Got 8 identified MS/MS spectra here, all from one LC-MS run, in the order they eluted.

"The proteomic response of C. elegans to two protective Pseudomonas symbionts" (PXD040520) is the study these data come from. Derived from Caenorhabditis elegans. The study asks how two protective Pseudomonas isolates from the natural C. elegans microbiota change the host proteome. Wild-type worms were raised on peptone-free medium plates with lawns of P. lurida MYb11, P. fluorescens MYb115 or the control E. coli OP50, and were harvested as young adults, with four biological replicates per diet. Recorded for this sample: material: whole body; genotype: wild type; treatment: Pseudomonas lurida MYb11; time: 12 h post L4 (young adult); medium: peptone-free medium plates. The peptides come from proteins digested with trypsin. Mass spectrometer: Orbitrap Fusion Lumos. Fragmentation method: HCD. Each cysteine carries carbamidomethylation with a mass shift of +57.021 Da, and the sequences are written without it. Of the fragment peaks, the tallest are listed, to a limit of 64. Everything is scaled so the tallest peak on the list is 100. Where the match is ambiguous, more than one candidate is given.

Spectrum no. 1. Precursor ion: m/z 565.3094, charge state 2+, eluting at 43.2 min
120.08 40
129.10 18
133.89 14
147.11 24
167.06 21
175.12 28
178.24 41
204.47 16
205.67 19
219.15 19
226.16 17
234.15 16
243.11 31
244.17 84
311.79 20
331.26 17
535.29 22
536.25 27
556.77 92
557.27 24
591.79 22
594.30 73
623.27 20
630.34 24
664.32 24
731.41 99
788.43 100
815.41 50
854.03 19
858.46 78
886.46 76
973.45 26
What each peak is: 147.11 (y1+ +K) | 244.17 (y2+ +P) | 630.34 (b6+) | 815.41 (b8+ +AN) | 886.46 (b9+ +A) | 129.10 (y1-H2O+) | 226.16 (y2-H2O+) | 858.46 (y9-H2O+) | 120.08 (F immonium)
Plausible peptides: {"RPTFGAANAPK": 0.90}
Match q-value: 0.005
Organism: Caenorhabditis elegans
Precursor neutral mass: 1128.604 Da
Residues the ladder does not order: R1-A6, A7-N8

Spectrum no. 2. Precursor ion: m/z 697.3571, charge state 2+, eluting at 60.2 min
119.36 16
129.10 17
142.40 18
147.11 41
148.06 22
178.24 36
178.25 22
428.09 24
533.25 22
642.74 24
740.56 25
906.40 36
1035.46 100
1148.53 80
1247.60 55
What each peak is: 147.11 (y1+ +K) | 533.25 (b4+) | 906.40 (b8+) | 1035.46 (b9+ +E) | 1148.53 (b10+ +L) | 1247.60 (b11+ +V) | 129.10 (y1-H2O+)
Plausible peptides: {"RNFDSQSAELVK": 0.90}
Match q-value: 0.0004
Organism: Caenorhabditis elegans
Precursor neutral mass: 1392.700 Da
Residues the ladder does not order: R1-D4, S5-A8

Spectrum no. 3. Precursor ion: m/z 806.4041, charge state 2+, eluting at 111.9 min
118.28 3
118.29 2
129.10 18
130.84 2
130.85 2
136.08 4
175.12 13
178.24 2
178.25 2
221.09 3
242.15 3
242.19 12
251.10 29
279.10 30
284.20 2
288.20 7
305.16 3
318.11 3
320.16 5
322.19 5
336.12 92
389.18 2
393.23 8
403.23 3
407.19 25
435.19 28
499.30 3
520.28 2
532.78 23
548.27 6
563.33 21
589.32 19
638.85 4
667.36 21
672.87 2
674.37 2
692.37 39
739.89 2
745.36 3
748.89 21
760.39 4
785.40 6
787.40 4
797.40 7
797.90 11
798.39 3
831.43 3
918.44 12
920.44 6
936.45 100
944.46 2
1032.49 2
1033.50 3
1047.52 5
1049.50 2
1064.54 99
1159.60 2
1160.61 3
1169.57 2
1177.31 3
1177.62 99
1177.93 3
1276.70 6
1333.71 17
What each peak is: 175.12 (y1+ +R) | 322.19 (y2+ +F) | 393.23 (y3+ +A) | 563.33 (y5+ +GI) | 692.37 (y6+ +E) | 936.45 (y8+ +ED) | 1064.54 (y9+ +K) | 532.78 (y9++) | 1177.62 (y10+ +L) | 589.32 (y10++) | 1276.70 (y11+ +V) | 638.85 (y11++) | 1333.71 (y12+ +G) | 667.36 (y12++) | 748.89 (y13++ +Y) | 279.10 (b2+ +DY) | 336.12 (b3+ +G) | 435.19 (b4+ +V) | 548.27 (b5+ +L) | 920.44 (b8+ +KED) | 305.16 (y2-NH3+) | 674.37 (y6-H2O+) | 918.44 (y8-H2O+) | 1047.52 (y9-NH3+) | 1160.61 (y10-NH3+) | 739.89 (y13-H2O++) | 318.11 (b3-H2O+) | 787.40 (b7-H2O+) | 251.10 (a2+) | 407.19 (a4+) | 520.28 (a5+) | 797.40 (parent-H2O++) | 797.90 (parent-NH3++) | 221.09 (int YG) | 242.15 (int GIA) | 242.19 (int LK) | 320.16 (int YGV) | 136.08 (Y immonium)
Plausible peptides: {"DYGVLKEDEGIAFR": 0.99}
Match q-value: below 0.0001
Organism: Caenorhabditis elegans
Precursor neutral mass: 1610.794 Da
Residues the ladder does not order: E7-D8, G10-I11

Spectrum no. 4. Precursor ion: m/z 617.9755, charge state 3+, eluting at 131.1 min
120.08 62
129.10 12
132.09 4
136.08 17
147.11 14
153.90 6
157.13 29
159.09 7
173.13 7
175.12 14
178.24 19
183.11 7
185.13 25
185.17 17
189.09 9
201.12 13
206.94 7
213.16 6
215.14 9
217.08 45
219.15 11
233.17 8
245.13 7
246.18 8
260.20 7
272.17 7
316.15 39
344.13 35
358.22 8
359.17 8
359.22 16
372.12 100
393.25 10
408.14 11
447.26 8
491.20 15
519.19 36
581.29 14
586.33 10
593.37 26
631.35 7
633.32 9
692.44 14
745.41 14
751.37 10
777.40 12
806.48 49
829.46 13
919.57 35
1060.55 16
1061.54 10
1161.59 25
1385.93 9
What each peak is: 147.11 (y1+ +K) | 631.35 (y5+) | 745.41 (y6+ +N) | 1060.55 (y9+ +SEV) | 1161.59 (y10+ +T) | 581.29 (y10++) | 185.13 (b2+ +AL) | 129.10 (y1-H2O+) | 157.13 (a2+) | 408.14 (int EDY) | 120.08 (F immonium) | 136.08 (Y immonium)
Plausible peptides: {"ALEDYVTSEVNHLSFK": 0.90}
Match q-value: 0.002
Organism: Caenorhabditis elegans
Precursor neutral mass: 1850.905 Da
Residues the ladder does not order: A1-L2, E3-V6, S8-V10, H12-F15
Probably co-isolated: TDVINVSIFVK, 2+, precursor 617.86. Ions: 217.08 (b2+) | 246.18 (y2+) | 316.15 (b3+) | 393.25 (y3+) | 593.37 (y5+) | 692.44 (y6+) | 806.48 (y7+) | 919.57 (y8+)

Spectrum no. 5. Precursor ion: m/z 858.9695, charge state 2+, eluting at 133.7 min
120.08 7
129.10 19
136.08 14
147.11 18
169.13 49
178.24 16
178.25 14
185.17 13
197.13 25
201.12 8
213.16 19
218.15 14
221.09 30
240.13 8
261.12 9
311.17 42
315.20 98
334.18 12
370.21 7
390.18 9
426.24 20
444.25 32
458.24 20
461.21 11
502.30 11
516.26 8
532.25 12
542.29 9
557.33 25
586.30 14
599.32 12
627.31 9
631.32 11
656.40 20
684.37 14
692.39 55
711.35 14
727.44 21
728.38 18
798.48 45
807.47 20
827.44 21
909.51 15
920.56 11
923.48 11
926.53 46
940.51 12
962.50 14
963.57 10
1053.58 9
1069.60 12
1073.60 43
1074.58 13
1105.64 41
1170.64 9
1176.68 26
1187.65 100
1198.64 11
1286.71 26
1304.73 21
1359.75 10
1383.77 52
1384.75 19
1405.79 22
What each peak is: 147.11 (y1+ +K) | 218.15 (y2+ +A) | 315.20 (y3+ +P) | 444.25 (y4+ +E) | 557.33 (y5+ +I) | 656.40 (y6+ +V) | 727.44 (y7+ +A) | 798.48 (y8+ +A) | 926.53 (y9+ +Q) | 1073.60 (y10+ +F) | 1187.65 (y11+ +N) | 1286.71 (y12+ +V) | 1383.77 (y13+ +P) | 692.39 (y13++) | 221.09 (b2+ +YG) | 334.18 (b3+ +L) | 129.10 (y1-H2O+) | 201.12 (y2-NH3+) | 426.24 (y4-H2O+) | 909.51 (y9-NH3+) | 627.31 (b6-NH3+) | 169.13 (int PV-CO) | 185.17 (int VI-CO) | 197.13 (int PV) | 213.16 (int VI) | 311.17 (int PVN) | 370.21 (int QAAV) | 458.24 (int PVNF) | 586.30 (int PVNFQ) | 120.08 (F immonium) | 136.08 (Y immonium)
Plausible peptides: {"YGLPVNFQAAVIEPAK": 0.99}
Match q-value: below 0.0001
Organism: Caenorhabditis elegans
Precursor neutral mass: 1715.924 Da
Residues the ladder does not order: Y1-G2

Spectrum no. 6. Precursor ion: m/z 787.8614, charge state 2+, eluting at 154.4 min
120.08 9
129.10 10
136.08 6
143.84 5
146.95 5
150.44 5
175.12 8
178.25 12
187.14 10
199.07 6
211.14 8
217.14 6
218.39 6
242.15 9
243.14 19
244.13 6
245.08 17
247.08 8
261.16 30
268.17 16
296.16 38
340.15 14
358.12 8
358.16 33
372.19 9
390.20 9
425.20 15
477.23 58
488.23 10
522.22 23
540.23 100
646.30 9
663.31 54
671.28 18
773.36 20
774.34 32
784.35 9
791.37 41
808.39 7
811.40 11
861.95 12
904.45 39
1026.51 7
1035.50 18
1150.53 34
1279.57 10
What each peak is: 261.16 (y2+ +NK) | 390.20 (y3+ +E) | 477.23 (y4+ +S) | 663.31 (y5+ +W) | 791.37 (y6+ +Q) | 904.45 (y7+ +I) | 1035.50 (y8+ +M) | 1150.53 (y9+ +D) | 1279.57 (y10+ +E) | 296.16 (b3+ +[-17.0265]-QAL) | 425.20 (b4+ +E) | 540.23 (b5+ +D) | 671.28 (b6+ +M) | 129.10 (y1-H2O+) | 372.19 (y3-H2O+) | 773.36 (y6-H2O+) | 774.34 (y6-NH3+) | 522.22 (b5-H2O+) | 268.17 (a3+) | 242.15 (int IQ) | 243.14 (int LE) | 245.08 (int ED) | 247.08 (int DM) | 340.15 (int LED-H2O) | 358.16 (int LED)
Plausible peptides: {"[-17.0265]-QALEDMIQWSENK": 0.99}
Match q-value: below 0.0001
Organism: Caenorhabditis elegans
Precursor neutral mass: 1573.708 Da
Residues the ladder does not order: Q1-L3, N12-K13

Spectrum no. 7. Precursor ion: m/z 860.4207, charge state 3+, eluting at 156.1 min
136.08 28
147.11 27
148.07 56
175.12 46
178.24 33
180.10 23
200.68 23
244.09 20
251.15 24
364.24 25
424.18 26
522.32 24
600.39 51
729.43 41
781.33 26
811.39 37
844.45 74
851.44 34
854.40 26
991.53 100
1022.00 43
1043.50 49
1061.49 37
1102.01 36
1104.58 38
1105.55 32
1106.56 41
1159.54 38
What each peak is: 175.12 (y1+ +R) | 600.39 (y6+) | 729.43 (y7+ +E) | 844.45 (y8+ +D) | 991.53 (y9+ +F) | 251.15 (b2+ +IH) | 364.24 (b3+ +L) | 811.39 (b8+) | 1061.49 (b10+ +YS) | 136.08 (Y immonium)
Plausible peptides: {"IHLTGSSDYSPMAEVFDEGAALLR": 0.90}
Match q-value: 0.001
Organism: Caenorhabditis elegans
Precursor neutral mass: 2578.240 Da
Residues the ladder does not order: I1-H2, T4-D8, Y9-S10, P11-V15, G19-L23

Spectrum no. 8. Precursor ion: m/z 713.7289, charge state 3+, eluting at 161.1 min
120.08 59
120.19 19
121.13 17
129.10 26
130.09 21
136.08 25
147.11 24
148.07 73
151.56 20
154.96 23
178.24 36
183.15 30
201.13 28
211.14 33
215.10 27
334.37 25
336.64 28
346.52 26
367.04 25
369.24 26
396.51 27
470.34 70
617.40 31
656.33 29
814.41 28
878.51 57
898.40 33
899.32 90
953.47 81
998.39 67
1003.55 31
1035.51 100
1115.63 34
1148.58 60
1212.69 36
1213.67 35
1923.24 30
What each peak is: 147.11 (y1+ +K) | 470.34 (y4+ +PII) | 617.40 (y5+ +F) | 878.51 (y7+ +NF) | 1035.51 (b9+) | 1148.58 (b10+ +I) | 129.10 (y1-H2O+) | 130.09 (y1-NH3+) | 120.08 (F immonium)
Plausible peptides: {"KTSIFVEDDIINFFPIIK": 0.90}
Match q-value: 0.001
Organism: Caenorhabditis elegans
Precursor neutral mass: 2138.165 Da
Residues the ladder does not order: K1-D9, N12-F13, P15-I17